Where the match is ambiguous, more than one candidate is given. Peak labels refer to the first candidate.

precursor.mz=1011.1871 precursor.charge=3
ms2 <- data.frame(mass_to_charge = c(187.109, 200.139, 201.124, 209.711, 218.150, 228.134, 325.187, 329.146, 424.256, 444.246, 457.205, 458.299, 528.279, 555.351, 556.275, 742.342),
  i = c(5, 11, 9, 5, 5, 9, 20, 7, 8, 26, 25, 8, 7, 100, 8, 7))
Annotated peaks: 555.351 = y5; 457.205 = b4; 325.187 = internal PLN; 200.139 = a2; 201.124 = internal SL; 228.134 = b2; 556.275 = b5; 424.256 = internal PLNV; 458.299 = y4; 528.279 = a5; 742.342 = b7; 329.146 = internal VND
Sequence: (cam)-AVNDVGESEPSLPLNVVIQDDEVPPTIK, 40%
Neutral mass: 3030.539 Da

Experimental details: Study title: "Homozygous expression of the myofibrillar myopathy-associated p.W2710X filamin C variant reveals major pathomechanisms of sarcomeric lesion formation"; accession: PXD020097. The analysed material came from Mus musculus. Recorded for this sample: material: soleus muscle fiber sarcoplasm, laser-microdissected; extract: tryptic digest. Protein digestion was performed with trypsin. Spectra were acquired on Q Exactive.